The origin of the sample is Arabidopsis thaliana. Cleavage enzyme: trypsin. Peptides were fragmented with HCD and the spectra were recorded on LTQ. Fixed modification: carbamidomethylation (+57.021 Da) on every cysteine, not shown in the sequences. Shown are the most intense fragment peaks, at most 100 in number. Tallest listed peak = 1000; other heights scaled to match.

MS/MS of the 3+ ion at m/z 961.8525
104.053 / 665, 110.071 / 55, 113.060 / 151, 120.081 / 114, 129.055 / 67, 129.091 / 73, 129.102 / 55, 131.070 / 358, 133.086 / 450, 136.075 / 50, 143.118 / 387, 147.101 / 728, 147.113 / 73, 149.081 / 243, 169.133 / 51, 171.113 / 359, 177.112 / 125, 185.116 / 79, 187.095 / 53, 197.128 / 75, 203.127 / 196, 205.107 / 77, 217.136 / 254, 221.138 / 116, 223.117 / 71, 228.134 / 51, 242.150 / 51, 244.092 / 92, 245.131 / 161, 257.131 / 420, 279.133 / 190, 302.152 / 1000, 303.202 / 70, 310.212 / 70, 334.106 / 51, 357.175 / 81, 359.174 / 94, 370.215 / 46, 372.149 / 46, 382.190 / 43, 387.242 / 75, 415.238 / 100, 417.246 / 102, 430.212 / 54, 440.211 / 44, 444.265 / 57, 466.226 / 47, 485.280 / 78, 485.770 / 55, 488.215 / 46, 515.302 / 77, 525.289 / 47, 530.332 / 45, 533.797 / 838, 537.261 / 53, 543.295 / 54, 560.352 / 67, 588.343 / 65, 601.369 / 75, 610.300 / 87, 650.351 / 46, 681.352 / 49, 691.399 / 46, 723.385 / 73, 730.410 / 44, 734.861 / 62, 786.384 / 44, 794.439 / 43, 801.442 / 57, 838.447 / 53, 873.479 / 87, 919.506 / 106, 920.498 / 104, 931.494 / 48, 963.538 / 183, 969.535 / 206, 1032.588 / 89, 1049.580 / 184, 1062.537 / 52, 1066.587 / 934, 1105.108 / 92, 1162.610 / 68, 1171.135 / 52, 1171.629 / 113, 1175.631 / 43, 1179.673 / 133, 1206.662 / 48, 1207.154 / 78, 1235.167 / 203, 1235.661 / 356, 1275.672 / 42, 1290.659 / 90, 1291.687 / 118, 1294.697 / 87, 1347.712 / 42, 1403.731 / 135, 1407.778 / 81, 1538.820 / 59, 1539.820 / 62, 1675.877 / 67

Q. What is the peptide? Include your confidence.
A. GIMLGADQPVILHMLDIPPAAEALNGVK 0.99

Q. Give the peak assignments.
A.
* 302.152 = b(3)
* 1066.587 = y(11)
* 533.797 = y(11)(2+)
* 104.053 = Imm-M
* 143.118 = a(2)
* 171.113 = b(2)
* 1235.661 = y(24)(2+) iso1
* 217.136 = internal IM-CO
* 969.535 = y(10)
* 1235.167 = y(24)(2+)
* 1049.580 = y(20)(2+)
* 245.131 = internal IM
* 1179.673 = y(12)
* 1291.687 = y(25)(2+)
* 1171.629 = y(22)(2+) iso1
* 417.246 = y(4)
* 415.238 = b(4)
* 244.092 = internal DQ
* 1105.108 = y(21)-NH3(2+)
* 1294.697 = y(13)
* 1407.778 = y(14)
* 357.175 = internal LGAD
* 485.280 = y(10)(2+)
* 1207.154 = y(23)(2+) iso1
* 515.302 = a(6)
* 197.128 = internal PV
* 601.369 = y(6)
* 387.242 = a(4)
* 147.113 = y(1)
* 310.212 = internal PVI
* 303.202 = y(3)
* 1162.610 = y(22)-NH3(2+)
* 1675.877 = y(16)
* 560.352 = internal PVILH
* 1539.820 = y(15) iso1
* 1538.820 = y(15)
* 801.442 = y(8)
* 129.102 = y(1)-H2O
* 110.071 = Imm-H
* 543.295 = b(6)
* 838.447 = y(16)(2+)
* 1171.135 = y(22)(2+)
* 169.133 = internal PV-CO
* 242.150 = internal LGA
* 228.134 = internal LN
* 1206.662 = y(23)(2+)
* 466.226 = internal PPAAE
* 525.289 = b(6)-H2O
* 691.399 = internal PVILHM
* 372.149 = internal GADQ
* 530.332 = y(5)
* 440.211 = internal DQPV
* 786.384 = b(8)
* 730.410 = y(7)
* 382.190 = internal LHM

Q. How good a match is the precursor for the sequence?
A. With a calculated m/z of 961.8539, the error comes to -1.4 ppm.

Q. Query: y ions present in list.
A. y1, y3, y4, y5, y6, y7, y8, y10, y11, y12, y13, y14, y15, y16, y20, y22, y23, y24 and y25.

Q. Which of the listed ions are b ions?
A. b2, b3, b4, b6 and b8.